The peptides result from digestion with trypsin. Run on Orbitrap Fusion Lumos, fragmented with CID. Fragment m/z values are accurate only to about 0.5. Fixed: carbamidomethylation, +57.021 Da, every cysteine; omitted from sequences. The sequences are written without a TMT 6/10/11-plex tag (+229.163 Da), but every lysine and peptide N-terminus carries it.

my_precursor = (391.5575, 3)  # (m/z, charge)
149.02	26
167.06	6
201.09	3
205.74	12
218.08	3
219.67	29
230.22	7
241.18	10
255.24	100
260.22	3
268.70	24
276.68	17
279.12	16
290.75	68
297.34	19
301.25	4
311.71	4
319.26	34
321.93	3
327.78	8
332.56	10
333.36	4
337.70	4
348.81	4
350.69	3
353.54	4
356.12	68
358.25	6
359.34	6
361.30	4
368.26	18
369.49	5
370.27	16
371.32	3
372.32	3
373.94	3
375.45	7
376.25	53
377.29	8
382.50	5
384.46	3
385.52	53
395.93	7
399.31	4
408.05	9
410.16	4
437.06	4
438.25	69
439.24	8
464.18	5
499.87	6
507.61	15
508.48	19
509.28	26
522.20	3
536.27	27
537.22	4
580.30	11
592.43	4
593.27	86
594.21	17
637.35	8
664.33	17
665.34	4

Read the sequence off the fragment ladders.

The precursor is at m/z 391.5575, its charge is 3+, and its neutral mass is 1171.651 Da.

The y series goes from the C-terminus, and its starting value is water plus a proton (19.018):
y1 376.25: +357.23 = K(+229.16)
y2 536.27: +160.02 = C(+57.02)
y3 593.27: +57.00 = G
y4 664.33: +71.06 = A
From the last y ion to the whole peptide (MH+): 508.33 = an unresolved gap

b series, reading in from the N-terminus, initial value a proton (1.007):
b1 301.25: +300.24 = A with the terminal +229.16
b2 438.25: +137.00 = H
b3 509.28: +71.03 = A
b4 580.30: +71.02 = A
b5 637.35: +57.05 = G
From the last b ion up to MH+ less water: 517.30 = a gap, perhaps C(+57.02) + K(+229.16)

With a calculated mass of 1171.654 Da, AHAAGCK is the matched peptide.

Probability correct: 99%
Labelled peaks: 376.25 [y1], 536.27 [y2], 268.70 [y2^2], 593.27 [y3], 297.34 [y3^2], 664.33 [y4], 332.56 [y4^2], 368.26 [y5^2], 301.25 [b1], 438.25 [b2], 219.67 [b2^2], 509.28 [b3], 255.24 [b3^2], 580.30 [b4], 290.75 [b4^2], 637.35 [b5], 319.26 [b5^2], 399.31 [b6^2], 358.25 [y1-H2O], 385.52 [prec-H2O^3], 377.29 [y1 13C], 439.24 [b2 13C], 537.22 [y2 13C], 594.21 [y3 13C], 665.34 [y4 13C]